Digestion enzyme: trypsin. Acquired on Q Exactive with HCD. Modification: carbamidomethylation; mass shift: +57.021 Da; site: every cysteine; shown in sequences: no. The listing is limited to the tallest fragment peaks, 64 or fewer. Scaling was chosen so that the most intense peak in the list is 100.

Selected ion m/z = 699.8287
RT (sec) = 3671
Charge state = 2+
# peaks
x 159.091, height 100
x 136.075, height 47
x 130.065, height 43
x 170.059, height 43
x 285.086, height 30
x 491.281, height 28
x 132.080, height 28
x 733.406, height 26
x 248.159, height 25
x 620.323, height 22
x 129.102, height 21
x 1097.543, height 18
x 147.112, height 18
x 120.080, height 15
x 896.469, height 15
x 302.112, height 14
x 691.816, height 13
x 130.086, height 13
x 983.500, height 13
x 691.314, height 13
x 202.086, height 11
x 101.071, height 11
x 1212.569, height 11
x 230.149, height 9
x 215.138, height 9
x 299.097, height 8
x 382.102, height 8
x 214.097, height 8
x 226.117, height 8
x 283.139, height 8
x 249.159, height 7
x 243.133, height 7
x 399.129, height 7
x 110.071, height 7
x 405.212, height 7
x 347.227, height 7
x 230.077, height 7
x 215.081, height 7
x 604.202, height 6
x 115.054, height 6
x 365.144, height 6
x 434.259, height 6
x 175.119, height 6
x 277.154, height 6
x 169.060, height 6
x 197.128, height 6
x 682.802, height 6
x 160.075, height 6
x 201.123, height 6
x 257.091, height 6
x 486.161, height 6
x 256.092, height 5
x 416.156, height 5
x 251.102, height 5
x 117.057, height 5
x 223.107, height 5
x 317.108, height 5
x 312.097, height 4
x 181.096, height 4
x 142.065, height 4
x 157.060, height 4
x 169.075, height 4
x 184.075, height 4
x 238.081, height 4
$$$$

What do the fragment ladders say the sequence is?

The precursor at m/z 699.8287, charge 2+, has a neutral mass of 1397.643 Da.

Beginning at water plus a proton (19.018), read the y ions from the C-terminus:
y1 147.112: +128.094 = K
y2 248.159: +101.047 = T
y3 347.227: +99.068 = V
y4 434.259: +87.032 = S
y5 491.281: +57.022 = G
y6 620.323: +129.042 = E
y7 733.406: +113.083 = L/I
y8 896.469: +163.063 = Y
y9 983.500: +87.031 = S
y10 1097.543: +114.043 = N
y11 1212.569: +115.026 = D
From the last y ion to the intact peptide (MH+): 186.08 = W

The b ladder begins at 1.007 (a proton) and is read from the N-terminus:
b2 302.112: +301.105 = possibly D + W
b3 416.156: +114.044 = N

So the match is WDNSYLEGSVTK, and its mass works out to 1397.646 Da. The steps do not tell L from I, so the letters chosen there are not shown by the ladders.

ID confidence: secure
Assigned peaks:
129.10: y1-H2O
130.09: y1-NH3
136.08: Y immonium
147.11: y1
159.09: W immonium
201.12: int VT
215.14: int LE-CO
223.11: int SY-CO
230.08: int DN
230.15: y2-H2O
243.13: int LE
248.16: y2
249.16: int YL-CO
251.10: int SY
277.15: int YL
299.10: int DNS-H2O
302.11: b2
317.11: int DNS
347.23: y3
365.14: int NSY
399.13: b3-NH3
416.16: b3
434.26: y4
486.16: b4-NH3
491.28: y5
620.32: y6
691.31: precursor-NH3++
691.82: precursor-NH3++ iso1
733.41: y7
896.47: y8
983.50: y9
1097.54: y10
1212.57: y11